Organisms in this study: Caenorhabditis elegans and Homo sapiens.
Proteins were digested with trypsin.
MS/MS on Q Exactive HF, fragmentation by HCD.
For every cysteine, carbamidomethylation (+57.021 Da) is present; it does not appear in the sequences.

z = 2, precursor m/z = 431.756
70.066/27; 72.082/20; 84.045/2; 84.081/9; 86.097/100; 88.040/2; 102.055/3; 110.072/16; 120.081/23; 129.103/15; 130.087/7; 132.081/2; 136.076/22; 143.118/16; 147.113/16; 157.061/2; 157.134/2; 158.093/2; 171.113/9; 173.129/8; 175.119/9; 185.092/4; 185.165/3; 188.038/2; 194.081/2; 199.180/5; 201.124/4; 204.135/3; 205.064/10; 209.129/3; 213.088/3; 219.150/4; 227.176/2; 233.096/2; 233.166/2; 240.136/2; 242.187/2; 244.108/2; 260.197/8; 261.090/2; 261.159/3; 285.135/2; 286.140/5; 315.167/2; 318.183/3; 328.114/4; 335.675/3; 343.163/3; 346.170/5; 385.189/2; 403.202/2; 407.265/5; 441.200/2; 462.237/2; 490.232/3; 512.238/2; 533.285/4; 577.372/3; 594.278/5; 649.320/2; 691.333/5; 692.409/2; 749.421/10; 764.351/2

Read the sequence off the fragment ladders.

The precursor ion at m/z 431.756 carries charge 2+, so its neutral mass is 861.497 Da.

y series from the C-terminal end, starting value H2O + H+ (19.018):
y1 147.113: +128.095 = K
y2 260.197: +113.084 = L/I
y3 407.265: +147.068 = F
y5 577.372: +170.107 = possibly A + V, or G + L/I (order not shown)
y7 749.421: +172.049 = possibly D + G (order not shown)
Remainder from the last y ion to MH+: 113.08 = L/I

b series, read from the N-terminus, beginning at a proton (1.007):
b2 171.113: +170.106 = possibly A + V, or G + L/I (order not shown)
b3 286.140: +115.027 = D
b4 343.163: +57.023 = G

The complement of y 749.421 lies 57.02 from b 171.113: G
The complement of y 407.265 lies 113.08 from b 343.163: L/I

The match is LGDGLFLK (calculated mass 861.496 Da). Caveat: nothing in these steps tells L from I.

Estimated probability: 0.99
What each peak is: 147.113 -> y1; 260.197 -> y2; 407.265 -> y3; 577.372 -> y5; 749.421 -> y7; 171.113 -> b2; 286.140 -> b3; 343.163 -> b4; 129.103 -> y1-H2O; 130.087 -> y1-NH3; 242.187 -> y2-H2O; 143.118 -> a2; 315.167 -> a4; 233.166 -> internal-LF-CO; 261.159 -> internal-LF; 318.183 -> internal-GLF; 84.081 -> Imm-K-NH3; 86.097 -> Imm-L/I; 88.040 -> Imm-D; 120.081 -> Imm-F